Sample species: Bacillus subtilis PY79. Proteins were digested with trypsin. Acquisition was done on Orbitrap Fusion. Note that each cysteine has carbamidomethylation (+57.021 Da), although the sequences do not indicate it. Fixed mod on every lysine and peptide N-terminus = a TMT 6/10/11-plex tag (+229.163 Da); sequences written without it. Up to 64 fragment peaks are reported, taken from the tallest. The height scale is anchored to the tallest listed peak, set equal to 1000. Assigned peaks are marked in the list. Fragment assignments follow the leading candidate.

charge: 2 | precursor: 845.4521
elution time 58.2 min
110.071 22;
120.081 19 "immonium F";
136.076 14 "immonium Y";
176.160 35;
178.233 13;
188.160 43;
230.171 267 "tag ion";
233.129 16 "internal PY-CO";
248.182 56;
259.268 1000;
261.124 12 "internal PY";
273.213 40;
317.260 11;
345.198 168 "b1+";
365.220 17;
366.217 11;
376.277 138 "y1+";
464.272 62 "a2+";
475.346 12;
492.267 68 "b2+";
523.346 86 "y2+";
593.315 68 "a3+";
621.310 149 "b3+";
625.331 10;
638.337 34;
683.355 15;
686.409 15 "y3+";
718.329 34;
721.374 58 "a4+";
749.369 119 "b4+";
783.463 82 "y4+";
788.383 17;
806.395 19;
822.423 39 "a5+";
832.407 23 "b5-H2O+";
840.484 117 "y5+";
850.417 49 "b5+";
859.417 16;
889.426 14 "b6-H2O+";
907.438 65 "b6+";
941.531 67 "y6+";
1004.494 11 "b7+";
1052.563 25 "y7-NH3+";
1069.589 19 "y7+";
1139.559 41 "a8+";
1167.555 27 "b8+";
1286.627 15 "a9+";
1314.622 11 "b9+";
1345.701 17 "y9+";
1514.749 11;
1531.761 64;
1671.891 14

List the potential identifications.
DFEQTGPYFK (confidence 0.99)

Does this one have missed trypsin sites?
No missed sites.

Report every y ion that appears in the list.
y1, y2, y3, y4, y5, y6, y7 and y9.